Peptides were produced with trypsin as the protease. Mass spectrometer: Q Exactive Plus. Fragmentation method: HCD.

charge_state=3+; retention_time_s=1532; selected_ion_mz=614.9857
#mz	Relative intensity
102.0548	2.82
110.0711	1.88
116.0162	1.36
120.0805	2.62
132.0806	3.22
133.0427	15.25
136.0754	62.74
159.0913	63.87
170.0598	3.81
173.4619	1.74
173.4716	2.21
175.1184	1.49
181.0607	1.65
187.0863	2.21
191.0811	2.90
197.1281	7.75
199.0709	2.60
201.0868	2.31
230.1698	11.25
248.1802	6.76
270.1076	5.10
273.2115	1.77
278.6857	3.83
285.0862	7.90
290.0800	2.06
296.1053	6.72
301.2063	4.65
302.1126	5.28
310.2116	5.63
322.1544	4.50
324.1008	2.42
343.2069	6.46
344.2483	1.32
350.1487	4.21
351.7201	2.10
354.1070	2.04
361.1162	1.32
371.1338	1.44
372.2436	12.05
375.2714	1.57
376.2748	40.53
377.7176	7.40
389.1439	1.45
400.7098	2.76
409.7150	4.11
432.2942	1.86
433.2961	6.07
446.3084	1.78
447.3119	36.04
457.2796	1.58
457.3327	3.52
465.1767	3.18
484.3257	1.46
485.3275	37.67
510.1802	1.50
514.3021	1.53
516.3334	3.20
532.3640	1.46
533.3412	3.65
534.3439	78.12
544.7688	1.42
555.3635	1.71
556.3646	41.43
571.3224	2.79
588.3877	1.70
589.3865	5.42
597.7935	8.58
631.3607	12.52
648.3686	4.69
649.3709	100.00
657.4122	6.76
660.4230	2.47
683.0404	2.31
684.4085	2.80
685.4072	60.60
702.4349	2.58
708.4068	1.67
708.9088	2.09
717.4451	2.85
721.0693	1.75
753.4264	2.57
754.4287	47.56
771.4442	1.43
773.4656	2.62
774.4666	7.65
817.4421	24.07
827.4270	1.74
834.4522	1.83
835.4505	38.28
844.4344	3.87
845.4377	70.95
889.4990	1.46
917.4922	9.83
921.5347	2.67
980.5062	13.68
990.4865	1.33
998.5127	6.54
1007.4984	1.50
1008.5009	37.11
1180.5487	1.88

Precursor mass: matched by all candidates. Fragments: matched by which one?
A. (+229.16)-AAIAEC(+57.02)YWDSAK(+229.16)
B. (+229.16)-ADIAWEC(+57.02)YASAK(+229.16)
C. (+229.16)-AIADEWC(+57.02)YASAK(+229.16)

The peptide is (+229.16)-AAIAEC(+57.02)YWDSAK(+229.16) (A).

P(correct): 99%
Peak labels:
y1: 376.27
y2: 447.31
y3: 534.34
y4: 649.37
y5: 835.45
y6: 998.51
b1: 301.21
b2: 372.24
b3: 485.33
b4: 556.36
b5: 685.41
b6: 845.44
b7: 1008.50
y3-18: 516.33
y4-18: 631.36
y5-18: 817.44
y5-17^2: 409.72
y6-18: 980.51
b6-18: 827.43
b7-18: 990.49
a1: 273.21
a2: 344.25
a3: 457.33
a5: 657.41
internal-AE: 201.09
internal-EC(+57.02): 290.08
internal-C(+57.02)Y-28: 296.11
internal-WD: 302.11
internal-YW-28: 322.15
internal-C(+57.02)Y: 324.10
internal-YW: 350.15
internal-AEC(+57.02): 361.12
internal-WDS-18: 371.13
internal-WDS: 389.14
internal-YWD: 465.18
internal-C(+57.02)YW: 510.18
imm(E): 102.05
imm(C(cam)): 133.04
imm(Y): 136.08
imm(W): 159.09
intact tag: 230.17